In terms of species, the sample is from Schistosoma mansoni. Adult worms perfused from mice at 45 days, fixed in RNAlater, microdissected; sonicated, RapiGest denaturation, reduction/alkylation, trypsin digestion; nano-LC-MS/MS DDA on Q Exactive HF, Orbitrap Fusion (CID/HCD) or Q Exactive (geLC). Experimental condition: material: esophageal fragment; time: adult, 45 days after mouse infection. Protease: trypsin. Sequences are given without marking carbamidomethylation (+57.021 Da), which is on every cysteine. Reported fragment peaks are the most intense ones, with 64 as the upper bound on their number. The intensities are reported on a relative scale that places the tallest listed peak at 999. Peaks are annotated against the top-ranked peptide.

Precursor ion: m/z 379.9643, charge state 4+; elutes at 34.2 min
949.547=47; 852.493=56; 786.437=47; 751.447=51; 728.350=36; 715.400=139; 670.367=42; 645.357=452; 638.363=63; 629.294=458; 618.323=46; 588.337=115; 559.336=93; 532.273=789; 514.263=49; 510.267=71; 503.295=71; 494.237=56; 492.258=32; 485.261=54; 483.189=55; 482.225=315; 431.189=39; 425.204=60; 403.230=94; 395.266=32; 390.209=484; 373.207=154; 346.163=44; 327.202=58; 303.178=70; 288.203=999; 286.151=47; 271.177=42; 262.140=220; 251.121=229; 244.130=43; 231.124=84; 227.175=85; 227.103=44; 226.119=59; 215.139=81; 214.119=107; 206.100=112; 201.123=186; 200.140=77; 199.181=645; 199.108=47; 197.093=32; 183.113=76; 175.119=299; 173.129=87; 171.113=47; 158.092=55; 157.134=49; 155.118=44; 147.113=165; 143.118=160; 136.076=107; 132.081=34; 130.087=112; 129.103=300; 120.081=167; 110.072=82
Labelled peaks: y1 +R (175.119), y2 +Q (303.178), y3 +S (390.209), y4 +I (503.295), y5 +D (618.323), b2 2+ +KK (129.103), b6 (715.400), y1-NH3 (158.092), y2-NH3 (286.151)
Interpretation: KKLETDLADISQR (confidence 99%)
Mods: none; Elemental formula: C64H113N19O23; Error: +1.6 ppm; Matched intensity: 17%; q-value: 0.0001; Neutral mass: 1515.828 Da; Order taken from the database: L3-D6, L7-A8
Probable second peptide in the scan: VNLLEPTIKHPEK [z=4] - y1 (147.113), b2 (214.119), b3 (327.202), y3 (373.207), y4 (510.267), y5 (638.363), y6 (751.447), y7 (852.493), y8 (949.547)